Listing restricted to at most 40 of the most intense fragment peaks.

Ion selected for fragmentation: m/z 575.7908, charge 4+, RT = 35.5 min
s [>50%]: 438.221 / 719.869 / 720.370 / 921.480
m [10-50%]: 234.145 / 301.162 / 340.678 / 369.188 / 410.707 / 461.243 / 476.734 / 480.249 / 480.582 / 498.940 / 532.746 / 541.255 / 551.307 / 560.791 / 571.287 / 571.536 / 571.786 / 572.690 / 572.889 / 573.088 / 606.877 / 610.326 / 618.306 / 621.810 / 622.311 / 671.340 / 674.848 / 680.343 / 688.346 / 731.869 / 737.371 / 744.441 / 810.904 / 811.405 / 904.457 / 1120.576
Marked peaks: 234.145: y_2 +SK, 921.480: y_8, 461.243: y_8++, 1120.576: y_10 +AQ, 560.791: y_10++, 610.326: y_11++ +V, 674.848: y_12++ +E, 731.869: y_13++ +N, 810.904: y_15++ +GT, 301.162: b_2 +[+43.0058]-TR, 438.221: b_3 +H, 551.307: b_4 +L, 680.343: b_5 +E, 340.678: b_5++, 737.371: b_6 +G, 369.188: b_6++, 476.734: b_8++ +TN, 541.255: b_9++ +E, 720.370: y_6-NH3, 904.457: y_8-NH3, 410.707: b_7-H2O++, 532.746: b_9-NH3++, 571.287: precursor-H2O++++, 571.536: precursor-NH3++++, 688.346: int. PSREFA, 571.786: precursor-NH3++++ 13C, 811.405: y_15++ 13C
Hits:
  [+43.0058]-TRHLEGTNEVAQPSREFASK 0.99
Chemical formula: C96H154N32O34
Share of listed intensity explained: 70%
Cleavages seen: 11 of 19
Protein: E3 ubiquitin-protein ligase Topors (TOPORS, Q9NS56)
Residues: 800-819
Organism: Homo sapiens
Observed mass: 2299.134 Da
Order not fixed by the main ion series: T1-R2, A11-Q12, P13-A18, S19-K20

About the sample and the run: The material is from Homo sapiens. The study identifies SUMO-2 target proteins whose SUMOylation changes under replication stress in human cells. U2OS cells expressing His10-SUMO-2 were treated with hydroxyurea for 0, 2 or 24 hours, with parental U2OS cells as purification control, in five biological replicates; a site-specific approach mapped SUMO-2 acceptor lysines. Sample details: strain: U2OS; treatment: untreated; time: 0 h; extract: His10-SUMO-2 conjugate purification (denaturing). The sample was digested using trypsin. Precursors were fragmented using HCD.